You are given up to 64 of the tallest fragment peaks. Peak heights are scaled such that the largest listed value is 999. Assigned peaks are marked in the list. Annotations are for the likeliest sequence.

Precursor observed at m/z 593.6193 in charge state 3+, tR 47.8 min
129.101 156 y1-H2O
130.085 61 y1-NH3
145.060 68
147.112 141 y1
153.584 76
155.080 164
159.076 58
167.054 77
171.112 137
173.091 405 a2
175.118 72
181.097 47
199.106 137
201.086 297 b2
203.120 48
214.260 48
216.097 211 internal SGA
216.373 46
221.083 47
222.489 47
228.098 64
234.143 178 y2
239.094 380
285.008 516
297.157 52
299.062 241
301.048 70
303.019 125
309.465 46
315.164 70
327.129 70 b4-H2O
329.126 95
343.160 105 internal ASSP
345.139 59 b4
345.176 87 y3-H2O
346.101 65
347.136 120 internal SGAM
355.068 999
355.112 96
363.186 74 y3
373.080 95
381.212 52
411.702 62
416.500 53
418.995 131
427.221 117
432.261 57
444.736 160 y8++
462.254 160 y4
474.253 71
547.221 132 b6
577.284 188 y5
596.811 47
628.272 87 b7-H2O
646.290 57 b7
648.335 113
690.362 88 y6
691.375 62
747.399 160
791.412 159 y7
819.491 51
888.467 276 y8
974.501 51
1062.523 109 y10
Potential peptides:
1. AESGAMVASSPTIDVESK, firm
Modifications: none
Elemental formula: C73H123N19O30S
Backbone bonds with an ion: 13 of 17
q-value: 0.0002
From protein: TIGR00266 family protein (NITMOv2_4561, A0A0K2GJ25)
Location: 26-43
Protein's organism: Nitrospira moscoviensis
Neutral mass: 1777.836 Da
Order taken from the database: A1-E2, S3-G4, A5-M6

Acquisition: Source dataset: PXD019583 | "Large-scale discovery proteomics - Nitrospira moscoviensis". Material from Nitrospira moscoviensis was analysed. Sample details: run type: fraction series; strain: M-1; genome: NZ_CP011801.1; material: cells; medium: NOB mineral salts medium with nitrite; setting: membrane bioreactor, steady state; extract: soluble protein fraction, high pH reversed-phase fractionated; fraction: high pH fraction 2. Proteins were subjected to digestion with trypsin. Data acquired on Q Exactive.